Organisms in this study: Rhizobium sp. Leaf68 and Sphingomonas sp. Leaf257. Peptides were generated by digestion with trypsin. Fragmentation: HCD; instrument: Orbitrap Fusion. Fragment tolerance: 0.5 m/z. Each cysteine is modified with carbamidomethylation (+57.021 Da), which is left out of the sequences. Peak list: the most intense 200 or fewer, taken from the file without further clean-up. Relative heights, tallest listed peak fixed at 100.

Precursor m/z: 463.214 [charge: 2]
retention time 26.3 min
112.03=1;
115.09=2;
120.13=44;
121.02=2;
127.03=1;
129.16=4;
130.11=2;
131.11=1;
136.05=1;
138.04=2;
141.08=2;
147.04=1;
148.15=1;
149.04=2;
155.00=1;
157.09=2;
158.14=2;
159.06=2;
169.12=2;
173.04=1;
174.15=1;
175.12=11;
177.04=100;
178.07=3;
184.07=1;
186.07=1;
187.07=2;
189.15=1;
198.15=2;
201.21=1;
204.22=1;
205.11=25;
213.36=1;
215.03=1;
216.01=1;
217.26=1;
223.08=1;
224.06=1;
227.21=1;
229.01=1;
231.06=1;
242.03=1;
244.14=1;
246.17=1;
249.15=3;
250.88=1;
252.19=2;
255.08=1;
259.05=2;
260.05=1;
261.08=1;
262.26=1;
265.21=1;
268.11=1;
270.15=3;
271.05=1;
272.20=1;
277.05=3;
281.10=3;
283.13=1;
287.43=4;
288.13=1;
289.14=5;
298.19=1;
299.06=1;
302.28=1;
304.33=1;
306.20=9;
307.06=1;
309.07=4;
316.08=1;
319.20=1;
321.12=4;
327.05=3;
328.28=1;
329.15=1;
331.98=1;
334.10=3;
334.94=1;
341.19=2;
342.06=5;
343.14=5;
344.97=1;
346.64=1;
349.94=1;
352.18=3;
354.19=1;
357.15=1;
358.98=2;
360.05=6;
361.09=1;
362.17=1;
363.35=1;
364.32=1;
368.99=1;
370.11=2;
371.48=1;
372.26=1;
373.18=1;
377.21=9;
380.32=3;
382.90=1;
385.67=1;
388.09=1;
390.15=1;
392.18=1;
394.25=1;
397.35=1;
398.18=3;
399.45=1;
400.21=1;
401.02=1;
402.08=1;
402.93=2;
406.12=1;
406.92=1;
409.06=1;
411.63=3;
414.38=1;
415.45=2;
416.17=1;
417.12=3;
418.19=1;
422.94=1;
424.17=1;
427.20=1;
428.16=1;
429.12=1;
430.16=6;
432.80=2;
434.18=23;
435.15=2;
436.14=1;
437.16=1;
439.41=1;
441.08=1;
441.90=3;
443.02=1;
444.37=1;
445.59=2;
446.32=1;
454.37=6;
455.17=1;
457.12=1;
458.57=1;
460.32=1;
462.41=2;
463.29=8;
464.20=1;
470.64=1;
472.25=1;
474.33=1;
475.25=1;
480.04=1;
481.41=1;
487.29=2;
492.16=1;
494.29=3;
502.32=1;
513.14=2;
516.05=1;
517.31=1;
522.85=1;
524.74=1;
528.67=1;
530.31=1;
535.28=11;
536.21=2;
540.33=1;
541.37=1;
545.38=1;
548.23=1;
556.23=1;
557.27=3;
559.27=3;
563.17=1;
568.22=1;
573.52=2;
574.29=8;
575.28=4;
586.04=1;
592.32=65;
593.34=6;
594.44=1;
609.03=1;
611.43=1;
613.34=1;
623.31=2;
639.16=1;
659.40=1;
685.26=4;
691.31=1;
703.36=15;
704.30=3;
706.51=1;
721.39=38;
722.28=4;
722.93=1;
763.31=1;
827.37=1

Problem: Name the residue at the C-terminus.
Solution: Arginine, symbol R.

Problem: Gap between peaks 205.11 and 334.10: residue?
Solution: The two peaks differ by 128.99; this matches glutamate (E), residue mass 129.04.

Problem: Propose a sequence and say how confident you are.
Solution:
  GFEGTGAMR | secure, 99%

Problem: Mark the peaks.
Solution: imm F at 120.13; y1-NH3 at 158.14; y1 at 175.12; a2 at 177.04; b2-H2O at 187.07; b2 at 205.11; y2-NH3 at 289.14; y2 or a3 at 306.20; b3 at 334.10; y3 at 377.21; y4 at 434.18; y4 13C at 435.15; y5 at 535.28; y5 13C at 536.21; y6-H2O at 574.29; y6 at 592.32; y6 13C at 593.34; y7-H2O at 703.36; y7 at 721.39; y7 13C at 722.28

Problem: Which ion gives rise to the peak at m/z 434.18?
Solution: The m/z 434.18 peak is y4, meaning the last 4 residues (GAMR), charge 1+.

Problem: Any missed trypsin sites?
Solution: There are none.

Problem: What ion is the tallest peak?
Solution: m/z 177.04 represents a2, namely the first 2 residues (GF), charge 1+, minus CO.

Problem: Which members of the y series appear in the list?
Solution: y1, y3, y4, y5, y6 and y7.